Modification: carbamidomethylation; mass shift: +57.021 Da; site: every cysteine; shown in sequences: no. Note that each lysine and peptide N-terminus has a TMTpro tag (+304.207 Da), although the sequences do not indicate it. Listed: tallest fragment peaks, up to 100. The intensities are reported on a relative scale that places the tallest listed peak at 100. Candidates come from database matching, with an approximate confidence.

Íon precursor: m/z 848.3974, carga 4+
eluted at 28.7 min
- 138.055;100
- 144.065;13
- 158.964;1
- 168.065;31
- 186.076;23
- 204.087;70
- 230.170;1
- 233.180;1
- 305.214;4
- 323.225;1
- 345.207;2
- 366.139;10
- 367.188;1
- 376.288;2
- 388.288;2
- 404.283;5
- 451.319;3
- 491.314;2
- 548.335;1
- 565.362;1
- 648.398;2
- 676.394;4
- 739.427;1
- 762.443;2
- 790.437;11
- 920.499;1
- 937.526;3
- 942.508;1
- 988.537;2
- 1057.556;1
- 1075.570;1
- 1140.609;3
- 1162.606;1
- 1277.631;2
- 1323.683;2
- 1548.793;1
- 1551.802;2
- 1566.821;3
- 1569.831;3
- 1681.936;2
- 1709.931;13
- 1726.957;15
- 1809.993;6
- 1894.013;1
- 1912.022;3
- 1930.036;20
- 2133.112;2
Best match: VSGQNPTSSN[+1663.6082]K, highly likely, 90%
PTMs: an N-glycan of composition HexNAc5Hex4 on N10 | Molecular formula: C124[13C]14H230N22[15N]4O70 | Theoretical neutral mass: 3389.5588 Da | Mass error: +0.5 ppm | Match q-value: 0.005 | Protein match: Thy-1 membrane glycoprotein (Thy1, P01830) | Residues: 108-118 | Species: Rattus norvegicus | Precursor neutral mass: 3389.560 Da | Residues whose order the peaks leave open: P6-T7
Peak labels: [(138.055, "oxonium HexNAc fragment"), (144.065, "oxonium HexNAc fragment"), (168.065, "oxonium HexNAc-2H2O"), (186.076, "oxonium HexNAc-H2O"), (204.087, "oxonium HexNAc"), (305.214, "cleaved tag"), (366.139, "oxonium HexHexNAc"), (376.288, "a1"), (404.283, "b1"), (451.319, "y1"), (491.314, "b2"), (548.335, "b3"), (565.362, "y2"), (648.398, "a4"), (676.394, "b4"), (739.427, "y4"), (762.443, "a5"), (790.437, "b5"), (920.499, "y6-17"), (937.526, "y6"), (988.537, "b7"), (1057.556, "b8-18"), (1075.570, "b8"), (1162.606, "b9"), (1323.683, "y10"), (1726.957, "Y0"), (1930.036, "Y1"), (2133.112, "Y2")]

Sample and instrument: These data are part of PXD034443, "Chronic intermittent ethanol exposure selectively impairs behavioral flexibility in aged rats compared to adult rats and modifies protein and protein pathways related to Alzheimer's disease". Sample from Rattus norvegicus. The peptides come from proteins digested with trypsin. MS instrument: Q Exactive HF.